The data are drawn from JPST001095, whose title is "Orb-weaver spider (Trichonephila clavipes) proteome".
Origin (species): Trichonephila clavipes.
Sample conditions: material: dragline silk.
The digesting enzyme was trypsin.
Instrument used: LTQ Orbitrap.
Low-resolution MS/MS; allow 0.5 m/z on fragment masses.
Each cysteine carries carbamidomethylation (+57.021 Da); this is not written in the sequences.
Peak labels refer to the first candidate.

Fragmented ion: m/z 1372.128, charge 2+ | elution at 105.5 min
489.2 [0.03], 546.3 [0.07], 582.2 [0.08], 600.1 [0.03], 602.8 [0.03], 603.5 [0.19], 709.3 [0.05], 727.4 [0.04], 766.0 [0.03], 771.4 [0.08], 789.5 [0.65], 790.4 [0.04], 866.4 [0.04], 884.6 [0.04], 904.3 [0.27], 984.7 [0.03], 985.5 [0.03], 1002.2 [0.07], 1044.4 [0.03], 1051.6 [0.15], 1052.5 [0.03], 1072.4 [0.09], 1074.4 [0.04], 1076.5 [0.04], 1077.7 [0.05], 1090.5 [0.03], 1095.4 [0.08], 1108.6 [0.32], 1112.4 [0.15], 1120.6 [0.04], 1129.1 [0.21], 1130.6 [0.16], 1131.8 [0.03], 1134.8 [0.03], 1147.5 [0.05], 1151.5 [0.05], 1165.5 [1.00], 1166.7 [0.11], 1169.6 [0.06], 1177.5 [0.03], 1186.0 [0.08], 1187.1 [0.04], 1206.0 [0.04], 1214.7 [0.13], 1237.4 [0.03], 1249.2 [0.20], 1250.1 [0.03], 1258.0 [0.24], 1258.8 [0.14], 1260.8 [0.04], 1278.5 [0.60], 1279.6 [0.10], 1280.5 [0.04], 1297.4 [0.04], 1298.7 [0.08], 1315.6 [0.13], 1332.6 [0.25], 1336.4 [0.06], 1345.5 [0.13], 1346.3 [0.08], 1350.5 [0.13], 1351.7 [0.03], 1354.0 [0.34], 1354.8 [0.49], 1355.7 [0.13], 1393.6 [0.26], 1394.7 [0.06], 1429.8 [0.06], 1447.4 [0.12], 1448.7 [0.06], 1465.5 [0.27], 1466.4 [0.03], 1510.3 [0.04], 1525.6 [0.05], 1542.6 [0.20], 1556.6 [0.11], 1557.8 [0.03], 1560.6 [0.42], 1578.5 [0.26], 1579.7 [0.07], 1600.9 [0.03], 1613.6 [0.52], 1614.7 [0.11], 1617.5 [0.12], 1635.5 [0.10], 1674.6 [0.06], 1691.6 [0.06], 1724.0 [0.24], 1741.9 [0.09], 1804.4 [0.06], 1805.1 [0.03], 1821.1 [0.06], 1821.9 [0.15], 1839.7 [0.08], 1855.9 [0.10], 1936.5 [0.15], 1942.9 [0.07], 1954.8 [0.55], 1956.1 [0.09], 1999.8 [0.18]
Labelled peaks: y4 at 489.2, y5 +G at 546.3, y6 +G at 603.5, y7 +W at 789.5, y8 +D at 904.3, y9 +F at 1051.6, y10 +G at 1108.6, y11 +G at 1165.5, y12 +L at 1278.5, y13 +D at 1393.6, y14 +Y at 1556.6, y15 +G at 1613.6, y16 +Q at 1741.9, y17 +N at 1855.9, y18 +S at 1942.9, y19 +G at 1999.8, y21++ +GS at 1072.4, y22++ +I at 1129.1, y23++ +N at 1186.0, y24++ +G at 1214.7, y25++ +S at 1258.0, y26++ +D at 1315.6, b6 at 600.1, b11 at 1002.2, b12 +Q at 1130.6, b14 +GY at 1350.5, b15 +D at 1465.5, b16 +L at 1578.5, b17 +G at 1635.5, b19 +GF at 1839.7, b20 +D at 1954.8, y7-H2O at 771.4, y10-H2O at 1090.5, y11-H2O at 1147.5, y25-H2O++ at 1249.2, b6-H2O at 582.2, b8-NH3 at 727.4, b11-NH3 at 985.5, b12-H2O at 1112.4, b13-H2O at 1169.6, b14-H2O at 1332.6, b15-H2O at 1447.4, b16-H2O at 1560.6, b17-H2O at 1617.5, b18-H2O at 1674.6, b19-H2O at 1821.9, y7 isotope at 790.4, y9 isotope at 1052.5, y12 isotope at 1279.6, y13 isotope at 1394.7, b15 isotope at 1466.4, y14 isotope at 1557.8, b16 isotope at 1579.7, y15 isotope at 1614.7
Best candidate: LDSGNIGSGSNQGYDLGGFDWGGNSLR, 99%
Mods: none | Formula: C116H171N35O43 | Monoisotopic mass: 2742.2270 Da | Share of listed intensity explained: 72% | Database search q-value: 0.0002 | Source protein: Spider silk-constituting element SpiCE-NMi1 (SpiCE-NMi1, A0A8X6WI55) | Position in protein: 364-390 | Observed mass: 2742.241 Da | Stretches of unproven order: G7-S8, N24-R27